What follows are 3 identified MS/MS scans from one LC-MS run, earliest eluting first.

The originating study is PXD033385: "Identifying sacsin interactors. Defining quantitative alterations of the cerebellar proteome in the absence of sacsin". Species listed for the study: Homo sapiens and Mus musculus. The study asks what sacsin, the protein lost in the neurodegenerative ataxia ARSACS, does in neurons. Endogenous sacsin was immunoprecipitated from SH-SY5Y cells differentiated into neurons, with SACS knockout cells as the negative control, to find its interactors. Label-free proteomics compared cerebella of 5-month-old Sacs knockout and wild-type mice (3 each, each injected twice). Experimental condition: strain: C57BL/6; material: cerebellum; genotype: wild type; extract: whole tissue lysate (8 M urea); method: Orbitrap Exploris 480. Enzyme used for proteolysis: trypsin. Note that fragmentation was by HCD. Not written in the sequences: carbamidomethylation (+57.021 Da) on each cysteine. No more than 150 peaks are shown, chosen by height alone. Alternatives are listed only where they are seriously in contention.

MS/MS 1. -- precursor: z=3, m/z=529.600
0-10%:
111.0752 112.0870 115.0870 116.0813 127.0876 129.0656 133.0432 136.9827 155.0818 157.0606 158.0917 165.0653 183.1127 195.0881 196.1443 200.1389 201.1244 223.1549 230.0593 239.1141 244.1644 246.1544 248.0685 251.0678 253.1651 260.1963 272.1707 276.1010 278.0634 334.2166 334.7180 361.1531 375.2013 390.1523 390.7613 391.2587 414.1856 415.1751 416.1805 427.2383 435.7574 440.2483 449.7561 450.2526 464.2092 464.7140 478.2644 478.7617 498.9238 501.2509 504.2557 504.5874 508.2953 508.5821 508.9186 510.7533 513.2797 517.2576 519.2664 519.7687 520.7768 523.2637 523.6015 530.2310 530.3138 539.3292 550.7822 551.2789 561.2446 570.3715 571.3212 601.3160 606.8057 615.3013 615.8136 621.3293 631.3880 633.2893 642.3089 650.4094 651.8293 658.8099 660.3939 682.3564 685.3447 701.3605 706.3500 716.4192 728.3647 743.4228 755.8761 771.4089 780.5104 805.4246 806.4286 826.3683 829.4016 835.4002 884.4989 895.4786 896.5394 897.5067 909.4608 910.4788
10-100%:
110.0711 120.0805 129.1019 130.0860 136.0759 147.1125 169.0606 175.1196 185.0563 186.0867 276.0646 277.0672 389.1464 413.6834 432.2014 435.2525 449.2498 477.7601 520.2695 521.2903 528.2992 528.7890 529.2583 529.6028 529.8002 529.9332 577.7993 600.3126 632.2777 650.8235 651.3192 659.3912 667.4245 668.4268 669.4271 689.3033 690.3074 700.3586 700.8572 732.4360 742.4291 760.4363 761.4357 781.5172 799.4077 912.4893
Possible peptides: {"IRIFETHGAEPCR as its M+1 isotope": 0.99}
Modifications: only the fixed ones
Protein match: Erythrocyte membrane protein band 4.1 like 1 (Epb41l1, E9PV14)
Observed mass: 1585.778 Da (M+1 peak)
Ion assignments: 110.0711 imm(H), 111.0752 imm(H) iso1, 112.0870 imm(R-NH3), 120.0805 imm(F), 127.0876 b2-NH3++, 133.0432 imm(C(cam)), 158.0917 y1-NH3, 175.1196 y1, 253.1651 b2-NH3, 413.6834 y7++, 414.1856 y7++ iso1, 415.1751 y3-NH3, 416.1805 y3-NH3 iso1, 432.2014 y3, 440.2483 b7-H2O++, 449.2498 b7++, 464.2092 y8++, 464.7140 y8++ iso1, 477.7601 b8++, 478.2644 b8++ iso1, 478.7617 b8++ iso2, 513.2797 b9++, 523.2637 precursor-H2O+++, 523.6015 precursor-H2O+++ iso1, 561.2446 y4, 577.7993 b10++, 631.3880 a5, 632.2777 y5, 658.8099 y11++, 659.3912 b5, 660.3939 b5 iso1, 689.3033 y6, 690.3074 y6 iso1, 706.3500 b12++, 732.4360 a6, 742.4291 b6-H2O, 760.4363 b6, 761.4357 b6 iso1, 826.3683 y7, 897.5067 b7

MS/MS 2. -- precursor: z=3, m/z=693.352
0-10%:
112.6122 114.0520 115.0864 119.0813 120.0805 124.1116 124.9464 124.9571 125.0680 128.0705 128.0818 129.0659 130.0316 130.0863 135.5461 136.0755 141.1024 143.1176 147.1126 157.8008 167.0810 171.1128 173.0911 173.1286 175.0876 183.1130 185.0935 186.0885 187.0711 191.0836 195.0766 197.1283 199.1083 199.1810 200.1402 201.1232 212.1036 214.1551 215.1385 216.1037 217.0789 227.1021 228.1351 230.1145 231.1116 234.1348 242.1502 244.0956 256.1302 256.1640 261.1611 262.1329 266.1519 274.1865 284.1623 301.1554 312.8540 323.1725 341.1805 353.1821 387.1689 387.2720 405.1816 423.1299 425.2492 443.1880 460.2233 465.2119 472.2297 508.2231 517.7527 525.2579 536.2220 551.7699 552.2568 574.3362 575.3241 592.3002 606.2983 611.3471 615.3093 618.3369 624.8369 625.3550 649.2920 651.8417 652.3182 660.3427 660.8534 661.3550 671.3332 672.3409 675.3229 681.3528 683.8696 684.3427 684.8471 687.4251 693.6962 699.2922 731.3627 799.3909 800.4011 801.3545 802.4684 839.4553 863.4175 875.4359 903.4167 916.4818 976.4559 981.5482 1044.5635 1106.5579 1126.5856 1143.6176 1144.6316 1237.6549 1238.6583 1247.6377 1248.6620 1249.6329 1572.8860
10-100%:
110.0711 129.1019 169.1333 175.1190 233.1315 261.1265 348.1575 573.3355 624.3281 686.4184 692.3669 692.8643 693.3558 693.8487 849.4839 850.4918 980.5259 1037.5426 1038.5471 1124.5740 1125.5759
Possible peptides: {"QRYEKM(+15.99)TSGMYLGEIVR as its M+1 isotope": 0.90}
Modifications: oxidation on M6
Observed mass: 2077.034 Da (M+1 peak)
Ion assignments: 136.0755 imm(Y), 175.1190 y1, 216.1037 b3-NH3++, 274.1865 y2, 353.1821 b5++, 387.1689 internal EKM(+15.99)-H2O, 387.2720 y3, 405.1816 internal EKM(+15.99), 425.2492 y7++, 573.3355 y5, 574.3362 y5 iso1, 686.4184 y6, 687.4251 y6 iso1, 849.4839 y7, 850.4918 y7 iso1, 980.5259 y8, 1037.5426 y9, 1038.5471 y9 iso1, 1106.5579 y10-H2O, 1124.5740 y10, 1125.5759 y10 iso1, 1126.5856 y10 iso2

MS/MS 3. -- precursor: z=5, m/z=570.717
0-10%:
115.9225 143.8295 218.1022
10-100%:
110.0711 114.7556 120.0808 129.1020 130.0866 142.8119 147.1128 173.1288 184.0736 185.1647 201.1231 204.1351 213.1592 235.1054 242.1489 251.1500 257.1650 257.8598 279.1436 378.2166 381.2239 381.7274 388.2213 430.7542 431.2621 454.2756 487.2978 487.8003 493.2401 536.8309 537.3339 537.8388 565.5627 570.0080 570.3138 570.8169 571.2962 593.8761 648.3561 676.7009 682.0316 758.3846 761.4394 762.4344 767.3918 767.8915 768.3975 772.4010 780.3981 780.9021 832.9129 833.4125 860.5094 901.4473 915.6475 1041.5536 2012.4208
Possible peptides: {"(+27.99)-LHVDPENFRLLGNMIVIVLGHHLGK": 0.90}
Modifications: formylation on the N-terminus
Observed mass: 2848.549 Da
Ion assignments: 110.0711 imm(H), 120.0808 imm(F), 129.1020 y1-H2O, 130.0866 y1-NH3, 147.1128 y1, 185.1647 internal IV-CO, 204.1351 y2, 213.1592 internal IV, 251.1500 a2, 279.1436 b2, 378.2166 b3, 381.2239 y7++, 381.7274 y7++ iso1, 430.7542 y8++, 454.2756 y4, 487.2978 y9++, 487.8003 y9++ iso1, 493.2401 b4, 536.8309 y10++, 537.3339 y10++ iso1, 537.8388 y10++ iso2, 648.3561 y6, 758.3846 b13-H2O++, 761.4394 y7, 767.3918 b13++, 767.8915 b13++ iso1, 768.3975 b13++ iso2, 832.9129 b14++, 833.4125 b14++ iso1, 860.5094 y8